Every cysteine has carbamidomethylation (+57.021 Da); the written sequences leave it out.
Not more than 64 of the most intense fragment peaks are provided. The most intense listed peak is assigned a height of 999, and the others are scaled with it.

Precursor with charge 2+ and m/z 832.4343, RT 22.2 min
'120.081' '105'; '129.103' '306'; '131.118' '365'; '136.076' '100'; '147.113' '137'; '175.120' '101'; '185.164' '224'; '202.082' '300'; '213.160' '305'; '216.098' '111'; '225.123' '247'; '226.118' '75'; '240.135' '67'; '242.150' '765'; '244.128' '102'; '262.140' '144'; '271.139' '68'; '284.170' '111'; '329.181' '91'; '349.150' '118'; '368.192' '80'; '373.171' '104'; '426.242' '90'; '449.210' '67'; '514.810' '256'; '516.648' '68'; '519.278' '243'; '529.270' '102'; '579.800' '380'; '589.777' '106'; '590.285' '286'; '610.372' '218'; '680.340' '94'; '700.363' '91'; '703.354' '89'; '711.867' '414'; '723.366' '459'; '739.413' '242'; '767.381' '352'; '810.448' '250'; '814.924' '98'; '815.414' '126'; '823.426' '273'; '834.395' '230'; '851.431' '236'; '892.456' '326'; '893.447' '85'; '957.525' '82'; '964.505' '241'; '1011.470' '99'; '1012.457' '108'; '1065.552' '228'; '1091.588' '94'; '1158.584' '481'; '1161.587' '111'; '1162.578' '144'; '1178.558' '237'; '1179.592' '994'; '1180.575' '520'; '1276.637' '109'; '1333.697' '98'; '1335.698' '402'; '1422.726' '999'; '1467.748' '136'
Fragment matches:
147.113	y1+ +K
262.140	y2+ +D
519.278	y4+ +KE
723.366	y6+ +GF
851.431	y7+ +Q
964.505	y8+ +L
1065.552	y9+ +T
1179.592	y10+ +N
1335.698	y12+ +GV
1422.726	y13+ +S
711.867	y13++
242.150	b2+ +LQ
329.181	b3+ +S
700.363	b7+
129.103	y1-H2O+
244.128	y2-H2O+
373.171	y3-H2O+
834.395	y7-NH3+
1161.587	y10-H2O+
1162.578	y10-NH3+
703.354	y13-NH3++
767.381	y14-NH3++
225.123	b2-NH3+
368.192	b4-H2O+
823.426	prec-H2O++
216.098	internal-QS
271.139	internal-GVN
120.081	imm F
Match: LQSGVNTLQGFKEDK (confident, 99%)
Modified residues: none; Monoisotopic mass: 1662.8577 Da; Precursor mass error: -2.2 ppm; Share of listed intensity explained: 54%; Bond coverage: 10 of 14; From protein: Bromodomain-containing protein 7 (BRD7, Q9NPI1); Species: Homo sapiens; Precursor neutral mass: 1662.854 Da

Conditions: The sample was prepared from Homo sapiens. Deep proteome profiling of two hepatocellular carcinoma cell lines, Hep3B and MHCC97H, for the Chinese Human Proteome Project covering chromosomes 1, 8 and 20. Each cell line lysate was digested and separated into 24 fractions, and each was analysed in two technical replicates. The sample: run type: fraction series; strain: Hep3B; material: cells; health: hepatocellular carcinoma; method: Q Exactive, data-dependent LC-MS/MS; fraction: fraction 5. Fragment ions were generated by HCD.